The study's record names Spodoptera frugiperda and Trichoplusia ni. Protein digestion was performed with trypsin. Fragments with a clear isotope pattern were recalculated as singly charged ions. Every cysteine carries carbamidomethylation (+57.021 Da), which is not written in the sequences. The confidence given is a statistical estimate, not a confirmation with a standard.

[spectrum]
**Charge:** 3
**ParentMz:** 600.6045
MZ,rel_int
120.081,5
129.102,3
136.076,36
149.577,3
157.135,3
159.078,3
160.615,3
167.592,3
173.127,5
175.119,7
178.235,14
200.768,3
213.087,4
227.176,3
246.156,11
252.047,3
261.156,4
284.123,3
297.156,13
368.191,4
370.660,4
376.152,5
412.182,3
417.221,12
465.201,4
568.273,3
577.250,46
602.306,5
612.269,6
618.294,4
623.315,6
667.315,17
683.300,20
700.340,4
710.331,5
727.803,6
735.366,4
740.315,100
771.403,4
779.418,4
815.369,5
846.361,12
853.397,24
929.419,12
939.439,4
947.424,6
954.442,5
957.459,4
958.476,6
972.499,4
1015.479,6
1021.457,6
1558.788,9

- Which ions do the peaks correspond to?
  175.119	y1
417.221	y3
577.250	y4
740.315	y5
370.660	y5++
853.397	y6
954.442	y7
213.087	b2
284.123	b3
412.182	b4
612.269	b6
683.300	b7
846.361	b8
297.156	int. PAQ
368.191	int. PAQA
465.201	int. EAYT
568.273	int. PAQAEA
136.076	imm(Y)

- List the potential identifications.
  1) DPAQAEAYTIYCQNR (0.99)

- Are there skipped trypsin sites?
  The peptide contains none.

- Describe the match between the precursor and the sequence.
  The calculated value is m/z 600.6054, and the resulting error is -1.5 ppm.

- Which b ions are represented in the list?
  b2, b3, b4, b6, b7 and b8.

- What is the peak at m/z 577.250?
  m/z 577.250 is y4: the last 4 residues (CQNR), charge 1+.